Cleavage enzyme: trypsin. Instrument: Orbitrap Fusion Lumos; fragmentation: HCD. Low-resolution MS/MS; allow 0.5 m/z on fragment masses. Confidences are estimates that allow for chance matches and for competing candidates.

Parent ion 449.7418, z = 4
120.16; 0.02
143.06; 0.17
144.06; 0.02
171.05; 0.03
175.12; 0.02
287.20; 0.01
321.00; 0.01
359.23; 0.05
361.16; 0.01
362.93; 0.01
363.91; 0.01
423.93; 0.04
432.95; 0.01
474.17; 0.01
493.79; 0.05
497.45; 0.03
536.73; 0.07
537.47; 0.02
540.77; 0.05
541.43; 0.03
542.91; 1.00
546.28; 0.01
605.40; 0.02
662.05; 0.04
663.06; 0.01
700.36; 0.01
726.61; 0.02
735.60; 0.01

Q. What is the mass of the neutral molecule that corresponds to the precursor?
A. The neutral mass is 1794.938 Da, from (m/z − 1.00728) × 4.

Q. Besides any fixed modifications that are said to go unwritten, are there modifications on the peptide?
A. No modifications to list.

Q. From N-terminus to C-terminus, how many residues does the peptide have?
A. Peptide length = 15 residues.

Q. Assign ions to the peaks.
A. y(13)³⁺ (542.91); a(2) (143.06); y(12)³⁺ (493.79); y(11)²⁺ (662.05); y(7)²⁺ (423.93); y(8)²⁺ (497.45); b(2) (171.05); y(10)²⁺ (605.40)

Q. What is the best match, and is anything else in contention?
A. {"GLFRLESFESLRGER": "firm, 99%"}